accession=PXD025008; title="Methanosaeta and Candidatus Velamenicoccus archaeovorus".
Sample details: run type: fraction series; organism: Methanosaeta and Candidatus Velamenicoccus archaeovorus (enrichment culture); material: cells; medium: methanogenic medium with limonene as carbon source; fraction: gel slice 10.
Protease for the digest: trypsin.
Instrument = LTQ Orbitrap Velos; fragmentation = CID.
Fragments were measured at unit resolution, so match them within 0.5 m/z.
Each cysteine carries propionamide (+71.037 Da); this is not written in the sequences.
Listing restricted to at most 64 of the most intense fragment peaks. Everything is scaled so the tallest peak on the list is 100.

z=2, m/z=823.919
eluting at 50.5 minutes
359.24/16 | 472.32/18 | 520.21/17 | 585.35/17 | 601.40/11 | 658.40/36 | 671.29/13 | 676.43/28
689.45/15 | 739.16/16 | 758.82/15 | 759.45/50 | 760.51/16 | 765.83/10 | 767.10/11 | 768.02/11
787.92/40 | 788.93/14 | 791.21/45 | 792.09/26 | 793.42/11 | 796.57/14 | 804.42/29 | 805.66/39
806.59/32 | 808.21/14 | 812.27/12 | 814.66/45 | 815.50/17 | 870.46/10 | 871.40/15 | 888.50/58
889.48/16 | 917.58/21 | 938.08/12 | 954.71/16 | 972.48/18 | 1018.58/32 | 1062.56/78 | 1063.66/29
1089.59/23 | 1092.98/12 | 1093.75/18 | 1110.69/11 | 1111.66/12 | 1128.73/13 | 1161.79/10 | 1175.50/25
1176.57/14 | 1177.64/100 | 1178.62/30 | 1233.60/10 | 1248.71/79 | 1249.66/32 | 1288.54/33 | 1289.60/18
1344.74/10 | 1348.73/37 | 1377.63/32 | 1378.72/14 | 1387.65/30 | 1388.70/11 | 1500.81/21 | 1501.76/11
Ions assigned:
359.24,y3
472.32,y4
601.40,y5
658.40,y6
759.45,y7
888.50,y8
1062.56,y9
1177.64,y10
1248.71,y11
1377.63,y12
689.45,y12^2
739.16,y13^2
585.35,b6
1175.50,b11
1288.54,b12
1387.65,b13
1500.81,b14
870.46,y8-H2O or b8-H2O
814.66,precursor-H2O^2
760.51,y7 13C
889.48,y8 13C
1063.66,y9 13C
1176.57,b11 13C
1178.62,y10 13C
1249.66,y11 13C
1289.60,b12 13C
1378.72,y12 13C
1388.70,b13 13C
1501.76,b14 13C
First choice: LGVEADCETGEIVLK (very strong)
Modifications: only the fixed ones; Formula: C70H119N17O26S; Theoretical neutral mass: 1645.8233 Da; Intensity explained: 57%; Cleavages seen: 13 of 14